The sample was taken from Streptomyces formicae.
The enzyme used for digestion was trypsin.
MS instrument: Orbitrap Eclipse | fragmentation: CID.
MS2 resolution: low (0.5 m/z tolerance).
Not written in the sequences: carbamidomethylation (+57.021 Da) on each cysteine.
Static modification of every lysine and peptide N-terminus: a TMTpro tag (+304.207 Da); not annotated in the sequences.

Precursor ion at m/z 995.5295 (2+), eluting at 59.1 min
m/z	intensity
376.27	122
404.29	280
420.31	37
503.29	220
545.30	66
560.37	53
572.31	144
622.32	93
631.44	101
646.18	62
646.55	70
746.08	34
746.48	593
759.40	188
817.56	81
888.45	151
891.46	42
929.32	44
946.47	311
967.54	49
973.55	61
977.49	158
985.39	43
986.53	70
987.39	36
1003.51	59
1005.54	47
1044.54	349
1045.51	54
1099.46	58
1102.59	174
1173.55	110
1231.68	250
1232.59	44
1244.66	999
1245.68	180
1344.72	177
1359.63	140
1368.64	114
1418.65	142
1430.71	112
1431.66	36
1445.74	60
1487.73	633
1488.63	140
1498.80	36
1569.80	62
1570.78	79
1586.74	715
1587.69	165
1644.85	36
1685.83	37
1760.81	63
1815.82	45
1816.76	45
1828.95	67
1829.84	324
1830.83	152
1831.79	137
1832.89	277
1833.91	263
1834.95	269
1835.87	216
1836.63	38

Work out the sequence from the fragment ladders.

Given a precursor m/z of 995.5295 and a charge of 2+, the neutral mass equals 1989.044 Da.

Stepping through the y ions from the C-terminus, beginning from water plus a proton (19.018):
y 545.30: +526.28 = a gap of unknown composition
y 646.18: +100.88 = T
y 759.40: +113.22 = L/I
y 888.45: +129.05 = E
y 1044.54: +156.09 = a gap that may be R, or G + V (this step gives no order)
y 1173.55: +129.01 = E
y 1244.66: +71.11 = A
y 1359.63: +114.97 = D
y 1430.71: +71.08 = A
y 1487.73: +57.02 = G
y 1586.74: +99.01 = V
Beyond the last y ion, up to the whole peptide (MH+): 403.31 = V with the terminal +304.21

b series from the N-terminal end, starting value H+ (1.007):
b1 404.29: +403.28 = V with the terminal +304.21
b2 503.29: +99.00 = V
b3 560.37: +57.08 = G
b4 631.44: +71.07 = A
b5 746.48: +115.04 = D
b6 817.56: +71.08 = A
b7 946.47: +128.91 = E
b8 1003.51: +57.04 = G
b9 1102.59: +99.08 = V
b10 1231.68: +129.09 = E
b11 1344.72: +113.04 = L/I
b12 1445.74: +101.02 = T
b14 1644.85: +199.11 = a gap that may be A + Q (this step gives no order)
b16 1815.82: +170.97 = a gap that may be G + N (this step gives no order)
From the final b ion to the full peptide (MH+, water subtracted): 156.22 = R

The steps fix VVGADAEGVELT[gap 199.11][gap 170.97]R, where a mass stands for residues that they leave open. L stands for leucine or isoleucine, which have the same mass.

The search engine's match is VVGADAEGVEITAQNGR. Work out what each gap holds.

AQ accounts for the 199.11 gap (calc. 199.096).
NG accounts for the 170.97 gap (calc. 171.064).
Its calculated mass is 1989.045 Da, and the precursor gives 1989.044.

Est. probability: 99%
Annotation:
376.27	a1
404.29	b1
503.29	b2
545.30	y5
560.37	b3
631.44	b4
646.18	y6
746.48	b5
759.40	y7
817.56	b6
888.45	y8
946.47	b7
985.39	b8-H2O
1003.51	b8
1044.54	y10
1045.51	y10+i
1102.59	b9
1173.55	y11
1231.68	b10
1232.59	b10+i
1244.66	y12
1245.68	y12+i
1344.72	b11
1359.63	y13
1430.71	y14
1431.66	y14+i
1445.74	b12
1487.73	y15
1488.63	y15+i
1498.80	b13-H2O
1569.80	y16-NH3
1586.74	y16
1587.69	y16+i
1644.85	b14
1815.82	b16
1816.76	b16+i